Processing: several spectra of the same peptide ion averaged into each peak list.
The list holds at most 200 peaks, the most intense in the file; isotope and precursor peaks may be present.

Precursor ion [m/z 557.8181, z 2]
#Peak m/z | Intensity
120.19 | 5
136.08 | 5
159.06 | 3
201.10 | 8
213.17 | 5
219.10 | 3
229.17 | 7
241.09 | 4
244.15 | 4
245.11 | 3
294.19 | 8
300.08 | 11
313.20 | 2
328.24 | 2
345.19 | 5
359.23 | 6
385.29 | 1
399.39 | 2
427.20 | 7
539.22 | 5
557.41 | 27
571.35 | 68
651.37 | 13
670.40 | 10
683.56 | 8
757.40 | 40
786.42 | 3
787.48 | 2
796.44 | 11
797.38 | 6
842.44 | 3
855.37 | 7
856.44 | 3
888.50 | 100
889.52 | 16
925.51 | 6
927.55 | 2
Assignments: y2-NH3 229.17 | y3-NH3 328.24 | y3 345.19 | b4-H2O 427.20 | y5 571.35 | y6 670.40 | y7 757.40 | y8 888.50 | y8 13C 889.52
First choice: LIMSVPEVAR
Estimated confidence: confident
Modifications: none
Chemical formula: C49H87N13O14S
Theoretical neutral mass: 1113.6216 Da
Share of listed intensity explained: 61%
Source protein: Cation efflux system protein CusA (cusA, P38054)
Taxon: Escherichia coli
Residues whose order the peaks leave open: P6-E7, V8-R10

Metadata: This one is from Escherichia coli. How were the ions fragmented? By HCD. MS2 resolution: low (0.5 m/z tolerance).